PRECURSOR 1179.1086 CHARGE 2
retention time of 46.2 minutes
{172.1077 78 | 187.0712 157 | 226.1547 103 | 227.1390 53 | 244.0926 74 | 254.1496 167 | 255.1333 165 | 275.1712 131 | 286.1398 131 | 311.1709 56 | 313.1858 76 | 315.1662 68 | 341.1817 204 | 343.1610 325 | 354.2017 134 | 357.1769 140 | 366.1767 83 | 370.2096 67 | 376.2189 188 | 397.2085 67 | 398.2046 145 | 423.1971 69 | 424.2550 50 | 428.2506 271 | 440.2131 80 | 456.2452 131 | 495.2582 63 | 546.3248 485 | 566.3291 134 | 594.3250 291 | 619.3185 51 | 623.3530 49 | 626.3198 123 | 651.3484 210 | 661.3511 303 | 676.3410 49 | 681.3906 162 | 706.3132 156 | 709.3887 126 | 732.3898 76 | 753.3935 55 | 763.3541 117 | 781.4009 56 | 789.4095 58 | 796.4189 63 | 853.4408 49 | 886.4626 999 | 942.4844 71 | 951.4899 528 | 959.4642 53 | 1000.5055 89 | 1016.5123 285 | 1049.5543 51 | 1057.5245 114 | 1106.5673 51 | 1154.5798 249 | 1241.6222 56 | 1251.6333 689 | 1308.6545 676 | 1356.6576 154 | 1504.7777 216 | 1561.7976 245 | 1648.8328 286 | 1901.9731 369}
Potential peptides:
1) GEVGLPGVSGPVGPPGNPGAN(+0.98)GLTGAK, 0.99
Mods: deamidation on N21 | Theoretical neutral mass: 2356.2023 Da | Mass error: +0.2 ppm | Intensity explained: 77% | Cleavages seen: 19 of 26 | Residues whose order the peaks leave open: G1-E2, P6-V8, P11-V12, G22-L23, G25-K27
Ions assigned:
{172.1077 78 = ? | 187.0712 157 = b(2) | 226.1547 103 = ? | 227.1390 53 = ? | 244.0926 74 = internal-GAN(+0.98) | 254.1496 167 = internal-PGV | 255.1333 165 = ? | 275.1712 131 = y(3) | 286.1398 131 = b(3) | 311.1709 56 = internal-GPVG | 313.1858 76 = ? | 315.1662 68 = a(4) | 341.1817 204 = internal-PGVS | 343.1610 325 = b(4) | 354.2017 134 = ? | 357.1769 140 = internal-AN(+0.98)GL | 366.1767 83 = internal-PPGN | 370.2096 67 = ? | 376.2189 188 = y(4) | 397.2085 67 = ? | 398.2046 145 = internal-PGVSG | 423.1971 69 = internal-PGNPG | 424.2550 50 = ? | 428.2506 271 = a(5) | 440.2131 80 = ? | 456.2452 131 = b(5) | 495.2582 63 = internal-PGVSGP | 546.3248 485 = y(6) | 566.3291 134 = ? | 594.3250 291 = ? | 619.3185 51 = ? | 623.3530 49 = ? | 626.3198 123 = y(14)(2+) | 651.3484 210 = ? | 661.3511 303 = y(7) | 676.3410 49 = ? | 681.3906 162 = a(8) | 706.3132 156 = ? | 709.3887 126 = b(8) | 732.3898 76 = y(8) | 753.3935 55 = ? | 763.3541 117 = ? | 781.4009 56 = y(18)(2+) | 789.4095 58 = y(9) | 796.4189 63 = b(9) | 853.4408 49 = b(10) | 886.4626 999 = y(10) | 942.4844 71 = y(22)-18(2+) | 951.4899 528 = y(22)(2+) | 959.4642 53 = ? | 1000.5055 89 = y(11) | 1016.5123 285 = ? | 1049.5543 51 = b(12) | 1057.5245 114 = y(12) | 1106.5673 51 = ? | 1154.5798 249 = y(13) | 1241.6222 56 = ? | 1251.6333 689 = y(14) | 1308.6545 676 = y(15) | 1356.6576 154 = ? | 1504.7777 216 = y(17) | 1561.7976 245 = y(18) | 1648.8328 286 = y(19) | 1901.9731 369 = y(22)}

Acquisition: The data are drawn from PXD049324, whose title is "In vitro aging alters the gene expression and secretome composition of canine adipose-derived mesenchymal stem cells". This one is from Canis lupus familiaris. Protein digestion was performed with trypsin. Tandem mass spectra were obtained on Q Exactive Plus.